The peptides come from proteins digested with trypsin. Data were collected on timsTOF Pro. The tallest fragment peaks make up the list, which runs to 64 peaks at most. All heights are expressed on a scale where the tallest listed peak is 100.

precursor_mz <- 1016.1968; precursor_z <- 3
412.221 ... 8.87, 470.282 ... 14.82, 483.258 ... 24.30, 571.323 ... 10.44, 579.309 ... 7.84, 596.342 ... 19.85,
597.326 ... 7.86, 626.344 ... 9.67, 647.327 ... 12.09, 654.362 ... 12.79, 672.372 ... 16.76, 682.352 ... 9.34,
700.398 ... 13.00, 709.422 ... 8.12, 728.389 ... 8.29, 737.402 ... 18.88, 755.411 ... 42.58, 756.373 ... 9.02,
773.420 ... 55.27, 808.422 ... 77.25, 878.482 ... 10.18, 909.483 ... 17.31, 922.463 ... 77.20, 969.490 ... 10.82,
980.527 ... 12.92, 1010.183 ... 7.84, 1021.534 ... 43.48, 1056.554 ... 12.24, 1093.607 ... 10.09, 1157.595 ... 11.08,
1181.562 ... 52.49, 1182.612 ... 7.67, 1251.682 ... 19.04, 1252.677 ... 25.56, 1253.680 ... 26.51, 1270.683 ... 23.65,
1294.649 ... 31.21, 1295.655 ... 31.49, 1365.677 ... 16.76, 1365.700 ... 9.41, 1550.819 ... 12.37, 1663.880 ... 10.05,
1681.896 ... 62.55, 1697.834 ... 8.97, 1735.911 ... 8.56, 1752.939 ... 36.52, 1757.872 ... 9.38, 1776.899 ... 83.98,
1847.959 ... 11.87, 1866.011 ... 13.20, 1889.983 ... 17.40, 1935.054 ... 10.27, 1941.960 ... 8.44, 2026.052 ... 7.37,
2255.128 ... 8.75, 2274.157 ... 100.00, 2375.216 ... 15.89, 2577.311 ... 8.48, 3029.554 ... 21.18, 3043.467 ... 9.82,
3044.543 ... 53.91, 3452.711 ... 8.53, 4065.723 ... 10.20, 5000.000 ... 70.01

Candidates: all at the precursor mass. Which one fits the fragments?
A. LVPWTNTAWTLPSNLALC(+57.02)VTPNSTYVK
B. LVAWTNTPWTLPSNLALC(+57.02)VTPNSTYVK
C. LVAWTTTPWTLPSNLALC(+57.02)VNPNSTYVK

LVAWTTTPWTLPSNLALC(+57.02)VNPNSTYVK, listed as C.

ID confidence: firm, 99%
Matched peaks: 412.22 is int LPSN, 470.28 is b4, 483.26 is int PSNLA, 571.32 is b5, 579.31 is y5-H2O, 596.34 is int PSNLAL, 597.33 is y5, 654.36 is b6-H2O, 672.37 is b6, 755.41 is b7-H2O, 773.42 is b7, 808.42 is y7, 922.46 is y8, 1021.53 is y9, 1056.55 is b9, 1157.60 is b10, 1181.56 is y10, 1252.68 is b11-H2O, 1253.68 is b11-H2O 13C, 1270.68 is b11, 1294.65 is y11, 1295.66 is y11 13C, 1365.68 is y12, 1663.88 is b15-H2O, 1681.90 is b15, 1735.91 is b16-NH3, 1752.94 is b16, 1776.90 is y16, 1866.01 is b17, 1889.98 is y17, 2026.05 is b18, 2274.16 is y20, 2375.22 is y21, 2577.31 is y23